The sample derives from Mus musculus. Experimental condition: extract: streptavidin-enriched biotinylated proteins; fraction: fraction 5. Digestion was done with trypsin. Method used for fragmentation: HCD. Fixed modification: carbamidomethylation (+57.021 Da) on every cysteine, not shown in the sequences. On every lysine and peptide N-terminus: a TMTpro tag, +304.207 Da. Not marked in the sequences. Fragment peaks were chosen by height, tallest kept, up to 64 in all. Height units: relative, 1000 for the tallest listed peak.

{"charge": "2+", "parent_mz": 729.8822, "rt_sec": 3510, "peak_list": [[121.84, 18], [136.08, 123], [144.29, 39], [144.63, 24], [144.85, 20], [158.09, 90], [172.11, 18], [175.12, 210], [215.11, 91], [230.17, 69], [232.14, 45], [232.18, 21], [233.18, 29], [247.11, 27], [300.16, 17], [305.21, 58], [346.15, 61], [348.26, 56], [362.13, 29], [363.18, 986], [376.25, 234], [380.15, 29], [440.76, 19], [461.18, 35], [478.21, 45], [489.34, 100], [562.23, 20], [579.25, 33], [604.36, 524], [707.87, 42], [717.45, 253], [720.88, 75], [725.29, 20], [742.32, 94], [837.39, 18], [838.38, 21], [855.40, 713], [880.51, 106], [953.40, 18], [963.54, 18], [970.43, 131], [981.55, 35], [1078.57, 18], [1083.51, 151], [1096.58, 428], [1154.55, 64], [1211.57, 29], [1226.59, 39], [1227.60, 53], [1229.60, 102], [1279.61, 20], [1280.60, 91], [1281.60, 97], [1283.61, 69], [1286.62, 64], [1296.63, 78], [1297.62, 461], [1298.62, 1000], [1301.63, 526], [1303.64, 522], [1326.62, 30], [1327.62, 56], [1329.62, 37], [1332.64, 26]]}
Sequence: AIDIYTDMGR
Confidence in the match: 99%
Modified residues: only the fixed ones; Molecular formula: C57[13C]7H104N14[15N]2O20S; Mass error: -0.7 ppm; Matched intensity: 57%; Bonds covered: 9 of 9; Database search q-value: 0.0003
Annotation:
136.08  immonium Y
158.09  y1-NH3
175.12  y1
215.11  y2-NH3
232.14  y2
305.21  tag ion
346.15  y3-NH3
348.26  a1
362.13  internal YTD-H2O
363.18  y3
376.25  b1
380.15  internal YTD
461.18  y4-NH3
478.21  y4
489.34  b2
562.23  y5-NH3
579.25  y5
604.36  b3
717.45  b4
720.88  precursor-H2O++
725.29  y6-NH3
742.32  y6
837.39  y7-H2O
838.38  y7-NH3
855.40  y7
880.51  b5
953.40  y8-NH3
963.54  b6-H2O
970.43  y8
981.55  b6
1078.57  b7-H2O
1083.51  y9
1096.58  b7